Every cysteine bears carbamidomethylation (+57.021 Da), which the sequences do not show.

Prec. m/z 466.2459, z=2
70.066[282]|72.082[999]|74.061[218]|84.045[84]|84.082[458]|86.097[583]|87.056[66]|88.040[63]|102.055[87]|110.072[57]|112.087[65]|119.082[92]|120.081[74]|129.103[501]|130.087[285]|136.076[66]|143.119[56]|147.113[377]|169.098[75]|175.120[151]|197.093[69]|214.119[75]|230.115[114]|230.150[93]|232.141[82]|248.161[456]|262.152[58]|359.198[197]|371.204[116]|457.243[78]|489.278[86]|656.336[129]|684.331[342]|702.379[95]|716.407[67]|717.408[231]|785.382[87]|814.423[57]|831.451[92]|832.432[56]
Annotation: 147.113 (y1 +K), 248.161 (y2 +T), 359.198 (y6 2+), 371.204 (b3 +VDR), 684.331 (b6 +PSE), 785.382 (b7 +T), 129.103 (y1-H2O), 130.087 (y1-NH3), 230.150 (y2-H2O), 197.093 (b2-H2O), 656.336 (a6), 457.243 (prec-H2O 2+), 70.066 (Imm-P), 72.082 (Imm-V), 74.061 (Imm-T), 84.045 (Imm-E-H2O), 84.082 (Imm-K-NH3), 88.040 (Imm-D), 102.055 (Imm-E), 112.087 (Imm-R-NH3)
What it could be:
1) VDRPSETK, confident
Chemical formula: C38H66N12O15 | Monoisotopic mass: 930.4771 Da | Intensity explained: 69% | Cleavages seen: 4 of 7 | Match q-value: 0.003 | Protein: Apoptotic chromatin condensation inducer in the nucleus (ACIN1, Q9UKV3) | Protein's organism: Homo sapiens | Order not shown by the fragments: V1-D2, P4-E6

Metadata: The analysed material came from Homo sapiens. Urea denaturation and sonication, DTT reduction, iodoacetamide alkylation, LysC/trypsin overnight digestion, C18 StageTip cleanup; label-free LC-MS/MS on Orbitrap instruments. Recorded for this sample: time: 7 h; method: label-free. Proteolytic enzyme: trypsin. The technique used to fragment the peptides was HCD.